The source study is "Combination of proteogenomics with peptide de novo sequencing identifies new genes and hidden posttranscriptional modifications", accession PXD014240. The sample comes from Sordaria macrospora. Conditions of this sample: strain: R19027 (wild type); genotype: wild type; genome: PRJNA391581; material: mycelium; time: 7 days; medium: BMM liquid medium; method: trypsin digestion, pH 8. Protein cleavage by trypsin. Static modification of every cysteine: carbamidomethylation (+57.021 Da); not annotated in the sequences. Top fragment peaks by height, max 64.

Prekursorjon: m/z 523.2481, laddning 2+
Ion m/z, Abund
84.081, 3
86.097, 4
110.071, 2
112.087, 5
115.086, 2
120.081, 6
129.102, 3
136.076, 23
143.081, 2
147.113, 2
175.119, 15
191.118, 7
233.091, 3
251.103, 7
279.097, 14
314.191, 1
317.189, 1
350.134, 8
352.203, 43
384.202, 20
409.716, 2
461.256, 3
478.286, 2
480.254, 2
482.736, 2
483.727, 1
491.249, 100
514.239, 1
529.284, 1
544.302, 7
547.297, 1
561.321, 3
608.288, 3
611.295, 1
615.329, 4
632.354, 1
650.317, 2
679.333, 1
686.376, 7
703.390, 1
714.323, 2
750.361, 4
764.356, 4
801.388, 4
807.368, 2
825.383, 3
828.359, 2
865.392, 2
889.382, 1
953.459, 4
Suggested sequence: YDAAM(+15.99)FRR (95%)
Formula: C45H68N14O13S; Calculated monoisotopic mass: 1044.4811 Da; Cleavages seen: 4 of 7; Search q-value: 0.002; Source protein: D-arabinitol 2-dehydrogenase (SMACR_06320, A0A8S8ZYX7); Location: 214-221; Measured neutral mass: 1044.482 Da
Fragment ions:
mz,ion
112.087,imm. R-NH3
120.081,imm. F
136.076,imm. Y
175.119,y1
251.103,a2
279.097,b2
314.191,y2-NH3
350.134,b3
352.203,y6-CH4SO^2
384.202,y6^2
461.256,y3-NH3
478.286,y3
491.249,precursor-CH4SO^2
514.239,precursor-H2O^2
561.321,y4-CH4SO
679.333,y5-NH3
865.392,y7-NH3